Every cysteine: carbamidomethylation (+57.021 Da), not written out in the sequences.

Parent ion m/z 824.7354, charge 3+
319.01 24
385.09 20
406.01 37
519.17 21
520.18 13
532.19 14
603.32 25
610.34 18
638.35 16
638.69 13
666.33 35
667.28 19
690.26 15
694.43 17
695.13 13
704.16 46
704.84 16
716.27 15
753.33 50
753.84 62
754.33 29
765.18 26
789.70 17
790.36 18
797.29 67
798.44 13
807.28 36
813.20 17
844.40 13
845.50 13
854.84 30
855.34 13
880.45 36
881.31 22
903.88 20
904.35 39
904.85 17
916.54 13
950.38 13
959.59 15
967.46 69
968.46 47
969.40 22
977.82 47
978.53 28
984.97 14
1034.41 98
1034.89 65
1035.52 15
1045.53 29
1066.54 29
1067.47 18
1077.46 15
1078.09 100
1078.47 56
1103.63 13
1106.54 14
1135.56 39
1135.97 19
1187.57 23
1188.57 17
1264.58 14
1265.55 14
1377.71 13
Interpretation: GPDLEHDIVELGMVSDVFISDGK (almost certain, 99%)
PTMs: none | Calculated mass: 2471.1890 Da | Share of listed intensity explained: 46% | Bonds covered: 10 of 22 | Precursor neutral mass: 2471.184 Da | Order not shown by the fragments: G1-L4, E5-D7, I8-G12, D16-V17, D21-K23
Fragment annotation: 319.01: y3, 406.01: y4, 519.17: y5, 666.33: y6, 880.45: y8, 967.46: y9, 1066.54: y10, 855.34: y16++, 1045.53: y19++, 638.35: b12++, 704.16: b13++, 753.84: b14++, 797.29: b15++, 904.35: b17++, 977.82: b18++, 1034.41: b19++, 950.38: y9-NH3, 845.50: b16-H2O++, 1077.46: b20++ or a10, 667.28: y6 isotope, 881.31: y8 isotope, 968.46: y9 isotope, 1067.47: y10 isotope

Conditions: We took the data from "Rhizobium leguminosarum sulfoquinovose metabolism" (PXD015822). The material is from Rhizobium cf. leguminosarum. Conditions of this sample: material: whole cell lysate; treatment: sulfoquinovose. The peptides result from digestion with trypsin. Instrument = LTQ Orbitrap Elite; fragmentation = CID. The fragment scans are low resolution (about ±0.5 m/z).